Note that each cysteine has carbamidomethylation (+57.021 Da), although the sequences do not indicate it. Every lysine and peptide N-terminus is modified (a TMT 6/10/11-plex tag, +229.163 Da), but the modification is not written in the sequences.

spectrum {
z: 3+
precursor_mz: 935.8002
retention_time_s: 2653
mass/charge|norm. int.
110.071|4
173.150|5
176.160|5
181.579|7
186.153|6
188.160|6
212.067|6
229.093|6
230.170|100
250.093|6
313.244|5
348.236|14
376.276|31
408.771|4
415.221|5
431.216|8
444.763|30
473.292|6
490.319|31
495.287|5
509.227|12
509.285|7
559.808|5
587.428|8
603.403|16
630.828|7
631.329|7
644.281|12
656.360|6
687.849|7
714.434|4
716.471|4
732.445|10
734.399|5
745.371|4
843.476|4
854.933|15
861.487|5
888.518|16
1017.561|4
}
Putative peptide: KEGDEENNNNNNNEEINK (confidence 0.99)
Modifications: only the fixed ones | Elemental formula: C105[13C]12H188N31[15N]3O45 | Calculated mass: 2804.3781 Da | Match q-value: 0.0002 | Species: Plasmodium falciparum | Observed mass: 2804.379 Da | Order not shown by the fragments: G3-D4, E6-N7
Matched peaks: 229.093 int(NN); 230.170 cleaved tag; 376.276 y1; 444.763 b4(2+); 473.292 y2-17; 490.319 y2; 509.285 b5(2+); 587.428 b1; 603.403 y3; 630.828 b7(2+); 631.329 b7(2+) iso1; 687.849 b8(2+); 714.434 y4-18; 716.471 b2; 732.445 y4; 843.476 y5-18; 861.487 y5; 888.518 b4; 1017.561 b5

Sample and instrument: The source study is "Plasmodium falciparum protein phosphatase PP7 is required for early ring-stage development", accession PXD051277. Organism: Plasmodium falciparum 3D7. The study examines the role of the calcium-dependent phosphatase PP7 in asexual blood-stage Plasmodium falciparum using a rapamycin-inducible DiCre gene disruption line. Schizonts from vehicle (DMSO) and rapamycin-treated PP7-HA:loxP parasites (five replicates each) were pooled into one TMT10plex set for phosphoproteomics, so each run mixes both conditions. Conditions of this sample: strain: 3D7 DiCre PP7-HA:loxP; material: schizonts (saponin-lysed parasite pellet); medium: RPMI 1640 with Albumax II in human erythrocytes; extract: SMOAC phosphopeptide enrichment, basic reversed-phase fractionation; tmt channels: vehicle (DMSO) vs rapamycin-induced PP7 disruption, 5 each; fraction: fraction 4. The digest was prepared with trypsin. The peptide ions were fragmented by HCD; the mass spectrometer was Orbitrap Eclipse.